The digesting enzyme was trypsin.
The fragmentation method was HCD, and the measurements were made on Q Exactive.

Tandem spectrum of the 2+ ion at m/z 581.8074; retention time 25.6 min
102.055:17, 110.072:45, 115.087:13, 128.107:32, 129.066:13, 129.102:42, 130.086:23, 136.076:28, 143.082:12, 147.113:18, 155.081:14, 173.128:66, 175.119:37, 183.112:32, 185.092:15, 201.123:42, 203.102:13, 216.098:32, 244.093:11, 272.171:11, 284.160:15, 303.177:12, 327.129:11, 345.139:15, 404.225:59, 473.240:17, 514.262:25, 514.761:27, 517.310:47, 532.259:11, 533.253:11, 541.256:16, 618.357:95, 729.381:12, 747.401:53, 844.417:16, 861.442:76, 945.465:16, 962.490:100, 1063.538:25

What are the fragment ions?
962.49: y8, 618.36: y5, 861.44: y7, 173.13: a2, 404.23: y3, 747.40: y6, 517.31: y4, 201.12: b2, 175.12: y1, 183.11: b2-H2O, 216.10: internal-TN, 1063.54: y9, 102.06: E immonium, 473.24: y8-NH3(2+), 844.42: y7-NH3, 945.47: y8-NH3, 284.16: b3-H2O, 185.09: internal-TT-H2O, 345.14: internal-TNE, 203.10: internal-TT, 303.18: y2, 327.13: internal-TNE-H2O, 244.09: internal-NE

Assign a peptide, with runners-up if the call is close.
VTTNETITQR
Confidence: confident
Next best: none

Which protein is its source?
Relative of woc, isoform C (row, A0A0B4KER0), residues 559 to 568.

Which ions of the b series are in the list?
b2.

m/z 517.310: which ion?
The peak at m/z 517.310 is the ion y4, which here means the last 4 residues (ITQR), charge 1+.

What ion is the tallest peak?
m/z 962.490, ion y8, the last 8 residues (TNETITQR), charge 1+.